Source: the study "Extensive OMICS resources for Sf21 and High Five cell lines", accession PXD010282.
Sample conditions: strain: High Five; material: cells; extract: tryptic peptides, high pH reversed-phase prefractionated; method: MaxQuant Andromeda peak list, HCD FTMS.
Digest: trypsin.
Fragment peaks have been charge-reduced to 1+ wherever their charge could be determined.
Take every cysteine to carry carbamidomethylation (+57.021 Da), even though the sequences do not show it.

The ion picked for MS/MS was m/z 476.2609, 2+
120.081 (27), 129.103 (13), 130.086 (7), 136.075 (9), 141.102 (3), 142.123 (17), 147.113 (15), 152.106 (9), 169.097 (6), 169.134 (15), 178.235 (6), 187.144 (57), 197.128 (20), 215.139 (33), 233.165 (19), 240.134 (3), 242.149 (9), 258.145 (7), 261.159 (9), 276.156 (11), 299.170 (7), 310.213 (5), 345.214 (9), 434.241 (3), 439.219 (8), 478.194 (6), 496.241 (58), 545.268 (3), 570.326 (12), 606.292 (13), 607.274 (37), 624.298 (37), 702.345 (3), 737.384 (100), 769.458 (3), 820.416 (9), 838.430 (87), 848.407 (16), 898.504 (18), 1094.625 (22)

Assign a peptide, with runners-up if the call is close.
* LTLQGYEK | 0.99

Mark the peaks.
129.103: y1-18
130.086: y1-17
136.075: imm. Y
147.113: y1
187.144: a2
197.128: b2-18
215.139: b2
242.149: internal LQ
258.145: y2-18
276.156: y2
299.170: internal LQG
310.213: b3-18
439.219: y3
478.194: internal QGYE
496.241: y4
606.292: y5-18
607.274: y5-17
624.298: y5
737.384: y6
820.416: y7-18
838.430: y7

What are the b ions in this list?
b2.

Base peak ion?
m/z 737.384, ion y6, the last 6 residues (LQGYEK), charge 1+.

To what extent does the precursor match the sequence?
Calc. m/z 476.2609, error -0.1 ppm.

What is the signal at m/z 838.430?
m/z 838.430 is labelled y7, which refers to the last 7 residues (TLQGYEK), charge 1+.